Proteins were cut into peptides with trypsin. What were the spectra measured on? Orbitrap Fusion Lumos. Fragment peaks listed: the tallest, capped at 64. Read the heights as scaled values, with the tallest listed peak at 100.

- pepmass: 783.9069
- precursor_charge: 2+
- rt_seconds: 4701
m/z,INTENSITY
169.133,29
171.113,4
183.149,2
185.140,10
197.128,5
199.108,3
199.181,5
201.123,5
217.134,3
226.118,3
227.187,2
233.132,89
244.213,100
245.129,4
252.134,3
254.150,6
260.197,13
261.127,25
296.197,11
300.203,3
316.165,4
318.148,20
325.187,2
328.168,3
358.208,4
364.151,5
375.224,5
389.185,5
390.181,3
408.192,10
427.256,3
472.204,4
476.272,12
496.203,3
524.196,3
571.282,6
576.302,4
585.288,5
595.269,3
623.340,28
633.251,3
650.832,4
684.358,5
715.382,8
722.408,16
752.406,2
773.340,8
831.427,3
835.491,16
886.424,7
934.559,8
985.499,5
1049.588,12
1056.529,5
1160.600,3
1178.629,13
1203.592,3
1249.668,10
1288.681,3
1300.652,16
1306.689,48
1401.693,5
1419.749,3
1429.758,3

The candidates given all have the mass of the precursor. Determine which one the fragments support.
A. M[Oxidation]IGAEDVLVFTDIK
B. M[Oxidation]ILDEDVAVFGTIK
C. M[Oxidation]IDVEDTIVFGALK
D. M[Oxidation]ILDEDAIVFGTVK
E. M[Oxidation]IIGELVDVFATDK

Candidate A: M[Oxidation]IGAEDVLVFTDIK.

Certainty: 99%
Peak annotations: 260.197 = y2 +IK; 375.224 = y3 +D; 476.272 = y4 +T; 623.340 = y5 +F; 722.408 = y6 +V; 835.491 = y7 +L; 934.559 = y8 +V; 1049.588 = y9 +D; 1178.629 = y10 +E; 1249.668 = y11 +A; 1306.689 = y12 +G; 261.127 = b2 +M[Oxidation]I; 318.148 = b3 +G; 389.185 = b4 +A; 633.251 = b6 +ED; 1288.681 = y12-H2O; 197.128 = b2-CH4SO; 254.150 = b3-CH4SO; 325.187 = b4-CH4SO; 233.132 = a2; 171.113 = internal IG; 364.151 = internal FTD; 427.256 = internal DVLV